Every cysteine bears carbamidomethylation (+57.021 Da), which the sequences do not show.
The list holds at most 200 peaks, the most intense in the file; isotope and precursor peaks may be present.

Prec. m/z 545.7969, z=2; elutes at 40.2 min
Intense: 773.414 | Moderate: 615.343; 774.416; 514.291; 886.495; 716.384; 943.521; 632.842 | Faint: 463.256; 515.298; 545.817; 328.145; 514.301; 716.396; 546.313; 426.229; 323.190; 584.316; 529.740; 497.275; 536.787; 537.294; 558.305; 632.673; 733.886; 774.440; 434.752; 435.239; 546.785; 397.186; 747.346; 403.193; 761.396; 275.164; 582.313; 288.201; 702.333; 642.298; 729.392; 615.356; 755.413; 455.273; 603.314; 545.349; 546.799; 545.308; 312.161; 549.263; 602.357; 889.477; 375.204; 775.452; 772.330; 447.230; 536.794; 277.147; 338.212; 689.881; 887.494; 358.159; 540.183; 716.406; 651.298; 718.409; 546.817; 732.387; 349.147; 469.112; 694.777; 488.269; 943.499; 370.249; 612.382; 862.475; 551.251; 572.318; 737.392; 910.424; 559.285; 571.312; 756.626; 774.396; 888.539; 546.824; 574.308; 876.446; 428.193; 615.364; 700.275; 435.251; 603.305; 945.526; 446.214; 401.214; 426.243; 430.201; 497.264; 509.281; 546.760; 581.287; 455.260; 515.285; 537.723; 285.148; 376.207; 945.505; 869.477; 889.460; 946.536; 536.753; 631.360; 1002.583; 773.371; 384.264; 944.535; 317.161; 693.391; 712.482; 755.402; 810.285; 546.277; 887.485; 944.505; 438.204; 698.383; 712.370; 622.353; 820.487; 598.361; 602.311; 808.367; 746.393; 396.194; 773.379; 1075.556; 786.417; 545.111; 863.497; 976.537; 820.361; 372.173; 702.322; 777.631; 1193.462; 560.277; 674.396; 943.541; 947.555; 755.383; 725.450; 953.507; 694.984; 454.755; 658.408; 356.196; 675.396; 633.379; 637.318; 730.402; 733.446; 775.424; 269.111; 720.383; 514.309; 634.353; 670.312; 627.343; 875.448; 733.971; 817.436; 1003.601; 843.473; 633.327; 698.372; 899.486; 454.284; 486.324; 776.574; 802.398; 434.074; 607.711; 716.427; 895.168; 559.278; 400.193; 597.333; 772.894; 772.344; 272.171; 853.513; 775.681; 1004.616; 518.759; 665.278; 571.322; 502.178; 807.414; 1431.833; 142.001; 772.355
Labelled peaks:
773.414  y7
615.343  y5
774.416  y7 isotope
886.495  y8
943.521  y9
463.256  y9-H2O²⁺
514.301  y4
716.396  y6
497.275  y4-NH3
434.752  y8-H2O²⁺
435.239  y8-NH3²⁺
288.201  y2
755.413  y7-H2O
375.204  b4
536.794  p-H2O²⁺
887.494  y8 isotope
559.285  b6-H2O
435.251  y8-H2O²⁺ isotope
869.477  y8-NH3
698.383  y6-H2O
775.424  y7 2nd isotope
597.333  y5-H2O
Sequences that fit:
  FGIGTTPELR | 99%
Molecular formula: C49H79N13O15; Calculated mass: 1089.5819 Da; Precursor mass error: -2.4 ppm; Matched intensity: 35%; Residues the ladder does not order: P7-E8, L9-R10

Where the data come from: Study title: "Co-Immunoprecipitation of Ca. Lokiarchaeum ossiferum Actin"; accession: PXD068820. The biological source of the sample is Candidatus Lokiarchaeum ossiferum. The sample: material: formaldehyde-crosslinked cell lysate; treatment: anti-Lokiactin antibody pull-down; extract: immunoprecipitation, on-bead digest. Digestion of the proteins employed trypsin. Mass spectrometer used: timsTOF HT.